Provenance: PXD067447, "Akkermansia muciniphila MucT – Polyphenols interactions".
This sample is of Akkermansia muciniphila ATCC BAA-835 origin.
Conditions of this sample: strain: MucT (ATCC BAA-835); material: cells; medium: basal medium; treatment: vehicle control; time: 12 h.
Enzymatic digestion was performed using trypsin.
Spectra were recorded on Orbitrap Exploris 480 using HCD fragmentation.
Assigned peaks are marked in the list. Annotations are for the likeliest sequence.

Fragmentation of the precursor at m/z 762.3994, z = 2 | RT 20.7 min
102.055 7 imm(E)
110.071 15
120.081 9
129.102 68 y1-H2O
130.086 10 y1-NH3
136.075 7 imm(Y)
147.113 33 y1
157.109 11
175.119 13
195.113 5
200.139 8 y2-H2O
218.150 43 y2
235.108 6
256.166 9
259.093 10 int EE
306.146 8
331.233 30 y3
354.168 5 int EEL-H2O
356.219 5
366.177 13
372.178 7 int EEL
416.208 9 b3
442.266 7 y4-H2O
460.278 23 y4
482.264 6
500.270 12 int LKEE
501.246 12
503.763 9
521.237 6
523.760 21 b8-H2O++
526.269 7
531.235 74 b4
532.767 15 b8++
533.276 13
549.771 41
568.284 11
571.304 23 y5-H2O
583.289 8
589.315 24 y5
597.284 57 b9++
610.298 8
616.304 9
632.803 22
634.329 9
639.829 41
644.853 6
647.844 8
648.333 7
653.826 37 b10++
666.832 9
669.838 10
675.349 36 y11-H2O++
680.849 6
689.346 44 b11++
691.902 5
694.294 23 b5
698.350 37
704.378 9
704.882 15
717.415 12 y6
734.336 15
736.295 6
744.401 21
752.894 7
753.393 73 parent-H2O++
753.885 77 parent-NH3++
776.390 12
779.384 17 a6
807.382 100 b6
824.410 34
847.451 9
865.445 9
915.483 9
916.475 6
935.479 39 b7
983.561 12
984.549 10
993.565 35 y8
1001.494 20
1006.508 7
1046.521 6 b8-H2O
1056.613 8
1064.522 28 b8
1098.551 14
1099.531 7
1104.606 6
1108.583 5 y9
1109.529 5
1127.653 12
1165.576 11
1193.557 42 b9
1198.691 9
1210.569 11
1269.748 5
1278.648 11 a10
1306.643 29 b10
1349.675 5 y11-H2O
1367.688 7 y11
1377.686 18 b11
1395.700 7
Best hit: RQMDYLKEELAK
Match confidence: 99%
PTMs: none; Explained intensity: 63%; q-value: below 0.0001; From protein: Peptidase M28 (Amuc_0134, B2ULT4); Residues: 68-79; Taxon: Akkermansia muciniphila; Measured neutral mass: 1522.784 Da; Order not fixed by the main ion series: Q2-M3